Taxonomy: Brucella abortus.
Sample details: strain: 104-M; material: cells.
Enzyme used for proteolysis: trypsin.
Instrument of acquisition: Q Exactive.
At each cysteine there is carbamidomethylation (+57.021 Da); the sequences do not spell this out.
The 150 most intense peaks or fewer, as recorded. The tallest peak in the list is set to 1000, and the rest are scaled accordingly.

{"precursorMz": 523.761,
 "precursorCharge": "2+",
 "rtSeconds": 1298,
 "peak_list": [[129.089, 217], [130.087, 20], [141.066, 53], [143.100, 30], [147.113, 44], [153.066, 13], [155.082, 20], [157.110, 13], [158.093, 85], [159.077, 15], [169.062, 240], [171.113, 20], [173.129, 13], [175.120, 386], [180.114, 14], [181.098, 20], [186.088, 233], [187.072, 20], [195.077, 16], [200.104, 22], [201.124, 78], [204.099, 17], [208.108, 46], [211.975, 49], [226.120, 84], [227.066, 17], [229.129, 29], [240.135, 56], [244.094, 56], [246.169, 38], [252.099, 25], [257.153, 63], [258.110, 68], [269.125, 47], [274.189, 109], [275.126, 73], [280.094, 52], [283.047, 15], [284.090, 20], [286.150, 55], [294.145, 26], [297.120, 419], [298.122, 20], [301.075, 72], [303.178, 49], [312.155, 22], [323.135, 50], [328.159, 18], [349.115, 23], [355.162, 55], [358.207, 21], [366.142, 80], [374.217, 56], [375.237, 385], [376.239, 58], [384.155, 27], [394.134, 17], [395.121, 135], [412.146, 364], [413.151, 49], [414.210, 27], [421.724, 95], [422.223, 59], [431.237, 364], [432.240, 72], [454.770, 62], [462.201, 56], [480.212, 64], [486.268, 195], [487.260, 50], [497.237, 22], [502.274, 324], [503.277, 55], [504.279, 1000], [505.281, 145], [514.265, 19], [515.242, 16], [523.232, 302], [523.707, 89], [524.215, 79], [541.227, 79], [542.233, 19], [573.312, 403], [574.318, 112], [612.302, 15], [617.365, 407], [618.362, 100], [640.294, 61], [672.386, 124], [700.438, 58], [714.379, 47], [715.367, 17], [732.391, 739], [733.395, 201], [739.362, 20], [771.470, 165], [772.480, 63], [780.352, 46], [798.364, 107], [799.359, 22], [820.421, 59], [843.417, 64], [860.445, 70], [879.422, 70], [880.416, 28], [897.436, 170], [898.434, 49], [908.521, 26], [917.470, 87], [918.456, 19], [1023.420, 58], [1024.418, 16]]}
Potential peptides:
1. EGQDIETVR (firm, 99%)
Mods: none | Molecular formula: C42H71N13O18 | Monoisotopic mass: 1045.5040 Da | Explained intensity: 52% | Bonds covered: 8 of 8 | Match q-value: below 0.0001 | Source protein: Stress-response A/B barrel domain-containing protein (BruAb1_0180, Q57FJ3) | Species: Brucella abortus | Measured neutral mass: 1045.507 Da
Fragment ions: y1-H2O 157.11, y1-NH3 158.09, a2 159.08, b2-H2O 169.06, int(TV-CO) 173.13, y1 175.12, int(GQ) 186.09, b2 187.07, int(TV) 201.12, int(QD) 244.09, y2 274.19, b3-H2O 297.12, b3-H2O M+1 298.12, y3-NH3 358.21, y3 375.24, y3 M+1 376.24, b4-H2O 412.15, b4-H2O M+1 413.15, y7-H2O++ 421.72, y7-H2O++ M+1 422.22, y4-H2O 486.27, y4 504.28, y4 M+1 505.28, y5 617.37, y5 M+1 618.36, y6-H2O 714.38, y6-NH3 715.37, y6 732.39, y6 M+1 733.40, y7-NH3 843.42, y7 860.45, y8 917.47
Further peaks fit a co-eluting peptide: EKPQEGEVVAAGAGAR (3+, m/z 523.61): y3 303.18, y4 374.22, y5 431.24, y6 502.27, y7 573.31, b5 612.30, b7 798.36, b8 897.44